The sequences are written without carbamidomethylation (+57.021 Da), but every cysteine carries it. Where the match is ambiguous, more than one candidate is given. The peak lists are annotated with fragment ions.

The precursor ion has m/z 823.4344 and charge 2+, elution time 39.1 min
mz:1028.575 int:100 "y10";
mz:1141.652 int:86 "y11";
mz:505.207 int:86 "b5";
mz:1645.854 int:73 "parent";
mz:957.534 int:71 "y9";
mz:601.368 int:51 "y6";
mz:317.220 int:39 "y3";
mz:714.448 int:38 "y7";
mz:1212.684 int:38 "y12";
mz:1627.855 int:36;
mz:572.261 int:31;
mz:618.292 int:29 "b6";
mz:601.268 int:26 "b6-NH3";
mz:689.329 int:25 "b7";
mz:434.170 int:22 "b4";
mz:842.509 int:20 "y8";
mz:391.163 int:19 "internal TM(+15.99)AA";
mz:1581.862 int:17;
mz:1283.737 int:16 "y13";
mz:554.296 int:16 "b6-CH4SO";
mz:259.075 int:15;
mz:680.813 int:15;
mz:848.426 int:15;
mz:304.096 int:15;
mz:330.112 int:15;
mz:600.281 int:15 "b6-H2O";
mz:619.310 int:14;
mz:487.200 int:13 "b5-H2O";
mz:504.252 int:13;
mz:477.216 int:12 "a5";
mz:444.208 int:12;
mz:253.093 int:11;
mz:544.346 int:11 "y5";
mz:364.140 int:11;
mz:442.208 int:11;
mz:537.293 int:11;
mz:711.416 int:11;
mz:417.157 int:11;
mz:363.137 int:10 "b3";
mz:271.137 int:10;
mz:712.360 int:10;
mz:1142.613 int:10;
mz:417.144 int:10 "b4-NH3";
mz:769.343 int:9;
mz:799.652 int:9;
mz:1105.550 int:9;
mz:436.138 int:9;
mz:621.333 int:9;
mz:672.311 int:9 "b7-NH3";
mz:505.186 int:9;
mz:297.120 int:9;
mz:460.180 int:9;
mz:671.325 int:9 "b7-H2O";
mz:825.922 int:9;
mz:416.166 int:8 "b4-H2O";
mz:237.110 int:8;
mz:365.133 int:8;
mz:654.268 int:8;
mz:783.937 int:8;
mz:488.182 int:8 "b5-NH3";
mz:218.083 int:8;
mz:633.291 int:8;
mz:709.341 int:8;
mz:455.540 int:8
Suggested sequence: NTM(+15.99)AAIADQLGNIGIK
Confidence: confident
Not ruled out: nothing close
Elemental formula: C69H120N20O24S
Mass error: +2.3 ppm
Explained intensity: 66%
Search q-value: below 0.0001
Source protein: Oligopeptide ABC transporter, periplasmic oligopeptide-binding protein (BruAb2_0684, Q577U3)
Location: 383-398
Organism: Brucella abortus
Precursor neutral mass: 1644.854 Da
Order not shown by the fragments: N1-M3, N12-I13, G14-K16

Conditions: Taxon: Brucella abortus. The protease used was trypsin. Instrument: timsTOF Pro.